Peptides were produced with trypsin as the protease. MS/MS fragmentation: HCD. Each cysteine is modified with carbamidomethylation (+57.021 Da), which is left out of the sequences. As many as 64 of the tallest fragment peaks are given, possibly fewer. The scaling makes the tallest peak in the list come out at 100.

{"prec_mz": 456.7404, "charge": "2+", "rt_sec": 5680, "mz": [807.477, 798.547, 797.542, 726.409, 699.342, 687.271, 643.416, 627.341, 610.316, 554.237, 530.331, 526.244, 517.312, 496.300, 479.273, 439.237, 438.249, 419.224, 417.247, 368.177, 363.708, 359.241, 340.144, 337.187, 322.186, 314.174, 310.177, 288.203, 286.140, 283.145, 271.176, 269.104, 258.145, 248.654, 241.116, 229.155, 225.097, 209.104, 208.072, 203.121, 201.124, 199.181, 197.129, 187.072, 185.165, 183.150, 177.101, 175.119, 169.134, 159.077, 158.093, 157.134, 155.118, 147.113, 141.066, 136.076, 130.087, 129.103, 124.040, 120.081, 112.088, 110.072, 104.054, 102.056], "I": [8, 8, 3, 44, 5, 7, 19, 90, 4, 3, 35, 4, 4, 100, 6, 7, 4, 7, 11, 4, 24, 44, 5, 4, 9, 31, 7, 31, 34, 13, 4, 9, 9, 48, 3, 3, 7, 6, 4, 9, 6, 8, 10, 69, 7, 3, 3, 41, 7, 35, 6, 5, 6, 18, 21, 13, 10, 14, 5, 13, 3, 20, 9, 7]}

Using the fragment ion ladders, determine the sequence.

Taking the precursor at m/z 456.7404 with its charge of 2+, we get a neutral mass of 911.466 Da.

For the y series, read from the C-terminus and start from water plus a proton (19.018):
y1 175.119: +156.101 = R
y2 288.203: +113.084 = L/I
y3 359.241: +71.038 = A
y4 496.300: +137.059 = H
y5 627.341: +131.041 = M
y6 726.409: +99.068 = V
Final y -> MH+: 186.06 = possibly W, or A + D, or E + G (order not shown)

b-ion series, N-terminus onward, starting at 1.007 (a proton):
b(n) 187.072: +186.065 = possibly W, or A + D, or E + G (order not shown)
b(n) 286.140: +99.068 = V
b(n) 554.237: +268.097 = possibly H + M (order not shown)
How far from the last b ion to MH+ minus water? 340.23 = a stretch of undetermined residues

Combined: [gap 186.065]VMHALR. These steps give only the mass of each gap. Any L could be I.

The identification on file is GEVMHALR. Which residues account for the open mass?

186.065: GE, 186.064 by calculation
Whole peptide: calculated 911.465 Da, measured 911.466.

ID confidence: near certain, 99%
Assignments: 175.119 y1 +R | 288.203 y2 +L | 359.241 y3 +A | 496.300 y4 +H | 248.654 y4^2+ | 627.341 y5 +M | 314.174 y5^2+ | 726.409 y6 +V | 363.708 y6^2+ | 187.072 b2 +GE | 286.140 b3 +V | 554.237 b5 +MH | 158.093 y1-17 | 271.176 y2-17 | 479.273 y4-17 | 610.316 y5-17 | 419.224 y7-18^2+ | 159.077 a2 | 258.145 a3 | 526.244 a5 | 209.104 int(HA) | 322.186 int(HAL) | 340.144 int(MHA) | 368.177 int(VMH) | 102.056 immonium E | 104.054 immonium M | 110.072 immonium H | 112.088 immonium R-17